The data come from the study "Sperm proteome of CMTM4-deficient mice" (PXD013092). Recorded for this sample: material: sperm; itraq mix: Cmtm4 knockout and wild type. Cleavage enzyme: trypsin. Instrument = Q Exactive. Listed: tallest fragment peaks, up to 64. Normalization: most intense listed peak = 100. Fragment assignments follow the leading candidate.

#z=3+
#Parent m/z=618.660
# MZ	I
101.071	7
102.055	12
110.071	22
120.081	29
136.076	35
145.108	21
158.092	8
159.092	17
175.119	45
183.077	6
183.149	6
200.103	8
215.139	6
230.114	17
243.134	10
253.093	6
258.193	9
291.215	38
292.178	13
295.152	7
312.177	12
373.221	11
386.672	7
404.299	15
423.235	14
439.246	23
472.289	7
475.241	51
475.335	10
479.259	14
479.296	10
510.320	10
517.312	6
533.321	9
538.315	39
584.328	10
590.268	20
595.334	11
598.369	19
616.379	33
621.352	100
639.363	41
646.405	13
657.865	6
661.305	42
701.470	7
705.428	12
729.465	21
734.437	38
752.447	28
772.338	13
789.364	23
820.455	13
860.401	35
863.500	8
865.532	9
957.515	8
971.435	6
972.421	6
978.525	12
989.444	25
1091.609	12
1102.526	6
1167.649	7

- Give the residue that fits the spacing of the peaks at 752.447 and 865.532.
  For a gap of 113.085, the match is leucine or isoleucine (L/I), with residue mass 113.084.

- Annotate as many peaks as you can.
  621.352,b_4-H2O+
475.241,y_3+
175.119,y_1+
661.305,y_5+
639.363,b_4+
538.315,b_3+
734.437,b_5-H2O+
136.076,imm. Y
860.401,y_7+
120.081,imm. F
752.447,b_5+
989.444,y_8+
439.246,b_2+
789.364,y_6+
110.071,imm. H
145.108,tag ion
590.268,y_4+
292.178,b_1+
772.338,y_6-NH3+
102.055,imm. E
312.177,y_2+
510.320,a_3+
243.134,int(LE)
865.532,b_6+
200.103,int(AQ)
158.092,y_1-NH3+
101.071,imm. Q
386.672,y_6-NH3++
295.152,y_2-NH3+
215.139,int(TL)
971.435,y_8-H2O+
972.421,y_8-NH3+
1102.526,y_9+

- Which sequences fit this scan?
  (itraq4)-FFVTLLEAQADYHR
Confidence in the match: 99%

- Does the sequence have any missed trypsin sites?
  Missed sites: 0.

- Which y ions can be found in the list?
  y1, y2, y3, y4, y5, y6, y7, y8 and y9.